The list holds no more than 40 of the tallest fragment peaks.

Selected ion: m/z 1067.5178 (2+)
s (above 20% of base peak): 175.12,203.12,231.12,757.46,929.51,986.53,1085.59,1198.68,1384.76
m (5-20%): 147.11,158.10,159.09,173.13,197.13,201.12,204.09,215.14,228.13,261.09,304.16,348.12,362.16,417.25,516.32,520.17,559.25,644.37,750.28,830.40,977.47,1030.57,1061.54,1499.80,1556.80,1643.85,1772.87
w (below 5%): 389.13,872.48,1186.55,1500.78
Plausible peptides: {"MVMESGDWLVGGDLQVLER": "very strong, 99%"}
Modified residues: none; Molecular formula: C92H148N24O30S2; Calculated monoisotopic mass: 2133.0235 Da; Mass error: -1.1 ppm; Matched intensity: 86%; Bonds covered: 17 of 18; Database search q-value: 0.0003; Measured neutral mass: 2133.021 Da; Residues whose order the peaks leave open: M1-V2
Peaks accounted for:
* 175.12 = y1+
* 304.16 = y2+
* 417.25 = y3+
* 516.32 = y4+
* 644.37 = y5+
* 757.46 = y6+
* 872.48 = y7+
* 929.51 = y8+
* 986.53 = y9+
* 1085.59 = y10+
* 1198.68 = y11+
* 1384.76 = y12+
* 1499.80 = y13+
* 1556.80 = y14+
* 1643.85 = y15+
* 1772.87 = y16+
* 231.12 = b2+
* 362.16 = b3+
* 750.28 = b7+
* 203.12 = a2+
* 228.13 = internal-QV
* 261.09 = internal-ME
* 348.12 = internal-MES
* 389.13 = internal-ESGD
* 159.09 = W immonium

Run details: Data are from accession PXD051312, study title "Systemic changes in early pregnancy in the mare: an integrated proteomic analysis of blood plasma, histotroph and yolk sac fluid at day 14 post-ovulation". In terms of species, the sample is from Equus caballus. Protease for the digest: trypsin. The technique used to fragment the peptides was HCD.